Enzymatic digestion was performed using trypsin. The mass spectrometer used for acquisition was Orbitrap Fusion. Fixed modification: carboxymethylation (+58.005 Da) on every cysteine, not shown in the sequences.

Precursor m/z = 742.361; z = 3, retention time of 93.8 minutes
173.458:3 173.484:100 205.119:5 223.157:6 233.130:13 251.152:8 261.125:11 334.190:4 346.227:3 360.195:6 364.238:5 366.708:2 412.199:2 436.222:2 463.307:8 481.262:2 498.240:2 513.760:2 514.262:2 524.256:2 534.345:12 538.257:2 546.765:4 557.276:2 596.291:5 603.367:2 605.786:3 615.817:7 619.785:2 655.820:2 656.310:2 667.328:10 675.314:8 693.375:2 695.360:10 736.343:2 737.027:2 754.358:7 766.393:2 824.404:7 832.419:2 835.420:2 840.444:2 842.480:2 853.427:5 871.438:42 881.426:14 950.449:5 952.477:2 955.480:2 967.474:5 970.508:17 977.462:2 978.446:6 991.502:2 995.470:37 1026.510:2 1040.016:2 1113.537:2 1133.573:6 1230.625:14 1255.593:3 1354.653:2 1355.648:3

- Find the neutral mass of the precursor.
  2224.061 Da, from (m/z − 1.00728) × 3.

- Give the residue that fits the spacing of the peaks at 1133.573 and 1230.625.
  A gap of 97.052 fits proline (P), residue mass 97.053.

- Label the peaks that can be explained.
  m/z 205.119: y2
m/z 538.257: y5
m/z 675.314: y6
m/z 871.438: y8
m/z 436.222: y8^2
m/z 970.508: y9
m/z 1133.573: y10
m/z 1230.625: y11
m/z 615.817: y11^2
m/z 251.152: b2
m/z 364.238: b3
m/z 463.307: b4
m/z 534.345: b5
m/z 695.360: b6
m/z 824.404: b7
m/z 881.426: b8
m/z 995.470: b9
m/z 498.240: b9^2
m/z 546.765: b10^2
m/z 1255.593: b11
m/z 1354.653: b12
m/z 853.427: y8-H2O
m/z 346.227: b3-H2O
m/z 977.462: b9-H2O
m/z 978.446: b9-NH3
m/z 619.785: b11-NH3^2
m/z 835.420: b15-H2O^2
m/z 223.157: a2
m/z 967.474: a9
m/z 233.130: PY-CO internal
m/z 261.125: PY internal
m/z 334.190: PVH internal
m/z 360.195: PYV internal
m/z 481.262: PVHF internal
m/z 596.291: PVHFD internal
m/z 667.328: PVHFDA internal
m/z 693.375: PYVPVH internal
m/z 1355.648: b12 M+1

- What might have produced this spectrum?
  HIIVACEGNPYVPVHFDASV 99%

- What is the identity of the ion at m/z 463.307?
  At m/z 463.307: b4, corresponding to the first 4 residues (HIIV), charge 1+.

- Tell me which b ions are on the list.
  b2, b3, b4, b5, b6, b7, b8, b9, b10, b11 and b12.